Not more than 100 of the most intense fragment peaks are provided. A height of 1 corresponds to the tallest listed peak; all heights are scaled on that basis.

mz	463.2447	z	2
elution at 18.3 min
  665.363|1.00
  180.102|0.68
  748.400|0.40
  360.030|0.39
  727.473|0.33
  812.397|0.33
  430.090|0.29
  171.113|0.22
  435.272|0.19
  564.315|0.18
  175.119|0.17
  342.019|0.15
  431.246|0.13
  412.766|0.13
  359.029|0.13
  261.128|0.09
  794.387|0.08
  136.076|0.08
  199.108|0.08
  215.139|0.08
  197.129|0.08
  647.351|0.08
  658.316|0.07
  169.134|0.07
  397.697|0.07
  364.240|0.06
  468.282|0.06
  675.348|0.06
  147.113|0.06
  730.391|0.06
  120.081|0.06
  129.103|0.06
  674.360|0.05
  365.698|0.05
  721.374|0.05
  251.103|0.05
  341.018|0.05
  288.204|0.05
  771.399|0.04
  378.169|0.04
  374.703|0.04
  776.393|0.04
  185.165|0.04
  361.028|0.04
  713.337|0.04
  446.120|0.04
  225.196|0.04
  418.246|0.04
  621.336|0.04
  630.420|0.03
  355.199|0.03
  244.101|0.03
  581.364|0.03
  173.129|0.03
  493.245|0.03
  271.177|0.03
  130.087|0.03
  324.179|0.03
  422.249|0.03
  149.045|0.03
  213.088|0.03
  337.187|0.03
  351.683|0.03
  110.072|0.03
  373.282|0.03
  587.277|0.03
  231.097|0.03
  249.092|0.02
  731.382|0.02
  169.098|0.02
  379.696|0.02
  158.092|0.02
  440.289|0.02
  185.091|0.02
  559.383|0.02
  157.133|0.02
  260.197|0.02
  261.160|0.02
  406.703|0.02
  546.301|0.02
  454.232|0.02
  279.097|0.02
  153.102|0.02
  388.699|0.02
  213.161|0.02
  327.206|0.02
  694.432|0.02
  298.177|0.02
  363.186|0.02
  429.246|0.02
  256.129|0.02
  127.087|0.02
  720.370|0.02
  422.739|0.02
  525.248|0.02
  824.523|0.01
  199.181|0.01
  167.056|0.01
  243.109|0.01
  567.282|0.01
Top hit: IM(+15.99)TEFLR (0.99)
Modifications: oxidation on M2 | Calculated mass: 924.4739 Da | Bond coverage: 6 of 6 | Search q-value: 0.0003 | Protein match: Ribosomal protein S6 modification protein-related protein (VC_2333, Q9KPN3) | Taxon: Vibrio cholerae | Measured neutral mass: 924.475 Da
Peak identities:
* 665.363 = y5
* 748.400 = y6-CH4SO
* 812.397 = y6
* 435.272 = y3
* 564.315 = y4
* 175.119 = y1
* 431.246 = precursor-CH4SO++
* 261.128 = b2
* 794.387 = y6-H2O
* 197.129 = b2-CH4SO
* 647.351 = y5-H2O
* 397.697 = y6-H2O++
* 120.081 = F immonium
* 288.204 = y2
* 378.169 = TEF internal
* 374.703 = y6-CH4SO++
* 418.246 = y3-NH3
* 271.177 = y2-NH3
* 324.179 = y5-H2O++
* 158.092 = y1-NH3
* 406.703 = y6++
* 546.301 = y4-H2O
* 298.177 = b3-CH4SO
Likely also present: TPPASVLLK (2+, m/z 463.29): y1 147.113, b2 199.108, y2 260.197, y3 373.282, b5 454.232, y5 559.383, y6 630.420, y7 727.473, y8 824.523

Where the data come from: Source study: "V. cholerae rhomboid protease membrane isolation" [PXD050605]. In terms of species, the sample is from Vibrio cholerae O1 biovar El Tor str. N16961. Experimental condition: strain: N16961; material: membrane fraction; fraction: gel band 10. Enzyme used for proteolysis: trypsin. Instrument for these spectra: Orbitrap Fusion Lumos.